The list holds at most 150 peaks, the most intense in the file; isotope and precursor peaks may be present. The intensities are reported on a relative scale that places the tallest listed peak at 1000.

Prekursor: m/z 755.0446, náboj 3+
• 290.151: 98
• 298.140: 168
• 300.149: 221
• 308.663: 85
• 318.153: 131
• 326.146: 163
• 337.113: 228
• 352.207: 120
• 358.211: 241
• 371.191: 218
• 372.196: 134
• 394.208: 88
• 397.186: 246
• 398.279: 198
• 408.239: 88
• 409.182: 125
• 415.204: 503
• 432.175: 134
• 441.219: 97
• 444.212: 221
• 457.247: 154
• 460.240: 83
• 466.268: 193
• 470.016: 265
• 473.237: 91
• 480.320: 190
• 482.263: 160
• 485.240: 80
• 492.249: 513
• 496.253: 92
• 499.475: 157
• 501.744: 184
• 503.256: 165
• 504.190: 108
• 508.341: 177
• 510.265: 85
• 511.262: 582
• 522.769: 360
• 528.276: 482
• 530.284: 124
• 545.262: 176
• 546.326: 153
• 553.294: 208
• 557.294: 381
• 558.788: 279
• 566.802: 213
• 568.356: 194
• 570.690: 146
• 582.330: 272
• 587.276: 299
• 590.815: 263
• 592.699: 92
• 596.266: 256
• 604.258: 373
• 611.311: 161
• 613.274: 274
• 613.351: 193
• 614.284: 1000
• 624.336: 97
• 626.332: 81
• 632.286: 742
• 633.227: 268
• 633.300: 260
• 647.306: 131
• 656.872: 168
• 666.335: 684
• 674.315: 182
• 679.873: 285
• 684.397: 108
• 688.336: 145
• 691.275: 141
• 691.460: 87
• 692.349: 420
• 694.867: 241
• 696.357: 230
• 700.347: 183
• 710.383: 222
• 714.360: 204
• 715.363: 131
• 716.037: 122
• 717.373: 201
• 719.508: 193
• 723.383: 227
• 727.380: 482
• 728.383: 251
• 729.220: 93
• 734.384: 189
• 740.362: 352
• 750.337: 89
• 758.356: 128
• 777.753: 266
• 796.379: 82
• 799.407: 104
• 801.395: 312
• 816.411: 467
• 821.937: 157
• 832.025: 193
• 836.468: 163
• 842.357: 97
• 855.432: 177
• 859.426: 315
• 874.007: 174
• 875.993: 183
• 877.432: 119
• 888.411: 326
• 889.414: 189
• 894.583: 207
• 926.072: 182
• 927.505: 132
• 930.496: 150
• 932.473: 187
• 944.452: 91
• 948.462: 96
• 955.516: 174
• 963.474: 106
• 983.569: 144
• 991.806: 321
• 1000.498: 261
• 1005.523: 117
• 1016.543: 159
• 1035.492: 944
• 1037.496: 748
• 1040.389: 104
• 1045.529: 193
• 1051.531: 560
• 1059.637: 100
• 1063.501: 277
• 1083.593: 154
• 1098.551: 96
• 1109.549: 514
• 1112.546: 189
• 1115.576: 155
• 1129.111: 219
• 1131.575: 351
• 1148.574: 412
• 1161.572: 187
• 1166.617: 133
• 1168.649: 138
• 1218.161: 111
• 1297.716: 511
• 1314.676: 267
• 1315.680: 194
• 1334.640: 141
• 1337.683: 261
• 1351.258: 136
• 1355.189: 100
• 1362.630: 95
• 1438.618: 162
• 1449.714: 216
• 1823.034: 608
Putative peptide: STQDTVIALDALSAYWIASHT (confidence 0.90)
Modified residues: none
Elemental formula: C101H155N25O34
Intensity explained: 19%
Bond coverage: 11 of 20
Measured neutral mass: 2262.112 Da
Interpreted peaks: 326.146: y3-H2O | 397.186: y4-H2O | 432.175: b4 | 510.265: y5-H2O | 528.276: y5 | 614.284: b6-H2O | 632.286: b6 | 692.349: y19 3+ | 696.357: y6-H2O | 714.360: y6 | 715.363: y6 M+1 | 816.411: b8 | 859.426: y7-H2O | 877.432: y7 | 948.462: y8 | 1035.492: y9 | 1098.551: b11-NH3 | 1115.576: b11 | 1148.574: y10 | 1334.640: y12

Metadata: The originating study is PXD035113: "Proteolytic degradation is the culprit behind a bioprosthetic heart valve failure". The sample comes from Homo sapiens. The digest was prepared with trypsin. The data come from maXis.